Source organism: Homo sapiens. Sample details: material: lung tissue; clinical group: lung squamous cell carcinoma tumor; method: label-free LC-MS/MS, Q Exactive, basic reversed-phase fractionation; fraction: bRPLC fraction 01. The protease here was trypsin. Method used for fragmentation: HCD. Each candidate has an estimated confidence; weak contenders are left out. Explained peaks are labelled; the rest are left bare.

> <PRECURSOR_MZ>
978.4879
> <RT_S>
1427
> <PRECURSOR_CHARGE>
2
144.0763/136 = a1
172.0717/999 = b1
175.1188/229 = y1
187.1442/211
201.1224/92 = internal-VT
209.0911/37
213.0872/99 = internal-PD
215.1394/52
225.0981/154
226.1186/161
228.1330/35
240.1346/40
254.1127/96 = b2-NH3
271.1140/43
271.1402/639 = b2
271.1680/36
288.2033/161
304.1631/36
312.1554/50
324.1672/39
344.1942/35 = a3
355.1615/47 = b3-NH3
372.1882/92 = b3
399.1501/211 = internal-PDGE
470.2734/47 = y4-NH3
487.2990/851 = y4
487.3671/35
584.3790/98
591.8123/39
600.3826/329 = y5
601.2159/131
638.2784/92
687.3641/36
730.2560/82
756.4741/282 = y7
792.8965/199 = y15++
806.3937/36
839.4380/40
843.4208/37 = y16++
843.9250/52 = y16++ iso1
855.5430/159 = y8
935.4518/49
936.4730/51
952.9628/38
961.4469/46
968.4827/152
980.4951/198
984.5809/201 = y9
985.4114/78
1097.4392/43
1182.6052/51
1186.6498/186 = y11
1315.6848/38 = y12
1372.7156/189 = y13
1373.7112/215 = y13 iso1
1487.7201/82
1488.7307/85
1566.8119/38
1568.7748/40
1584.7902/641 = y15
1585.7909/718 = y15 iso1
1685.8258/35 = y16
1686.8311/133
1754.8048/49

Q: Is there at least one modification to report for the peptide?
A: Yes, specifically carbamylation on the N-terminus.

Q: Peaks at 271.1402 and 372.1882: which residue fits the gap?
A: The peaks are 101.0480 apart, matching threonine (T) with residue mass 101.0477.

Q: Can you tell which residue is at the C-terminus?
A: Arginine (R).

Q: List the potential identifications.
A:
1. [Carbamyl]-QVTPDGESDEVGVIPSKR (firm, 99%)

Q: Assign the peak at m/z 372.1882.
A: The signal at m/z 372.1882 corresponds to b3, namely the first 3 residues (QVT), charge 1+.